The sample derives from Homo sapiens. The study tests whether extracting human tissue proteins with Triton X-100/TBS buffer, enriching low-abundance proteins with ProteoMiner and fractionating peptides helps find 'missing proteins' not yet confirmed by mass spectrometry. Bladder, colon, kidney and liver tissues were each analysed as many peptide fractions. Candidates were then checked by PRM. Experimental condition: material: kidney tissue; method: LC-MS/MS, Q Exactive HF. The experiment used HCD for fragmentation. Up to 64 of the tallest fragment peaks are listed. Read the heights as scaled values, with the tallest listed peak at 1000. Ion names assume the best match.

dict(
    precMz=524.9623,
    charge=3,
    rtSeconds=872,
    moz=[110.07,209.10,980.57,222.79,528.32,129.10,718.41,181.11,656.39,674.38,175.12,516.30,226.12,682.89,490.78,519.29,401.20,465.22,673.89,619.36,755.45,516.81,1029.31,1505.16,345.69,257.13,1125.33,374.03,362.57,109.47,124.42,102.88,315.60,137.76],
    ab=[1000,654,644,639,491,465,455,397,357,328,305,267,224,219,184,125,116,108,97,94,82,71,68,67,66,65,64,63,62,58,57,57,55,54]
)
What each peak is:
ion	m/z
Imm-H	110.07
y1	175.12
a2	181.11
b2	209.10
int. PQ	226.12
int. AQG	257.13
b7²⁺	345.69
b8-NH3²⁺	401.20
b5	465.22
y8²⁺	490.78
p-NH3³⁺	519.29
y4	528.32
y5	656.39
y12-NH3²⁺	674.38
y12²⁺	682.89
y13²⁺	718.41
y6	755.45
y8	980.57
Proposed sequence: HAQGAKPQVQPQKR, 0.99
Modified residues: none
Chemical formula: C67H113N25O19
Calculated monoisotopic mass: 1571.8645 Da
Precursor mass error: +0.4 ppm
Bond coverage: 9 of 13
From protein: Ferrochelatase, mitochondrial (FECH, P22830)
Observed mass: 1571.865 Da
Stretches of unproven order: Q3-A5, P11-K13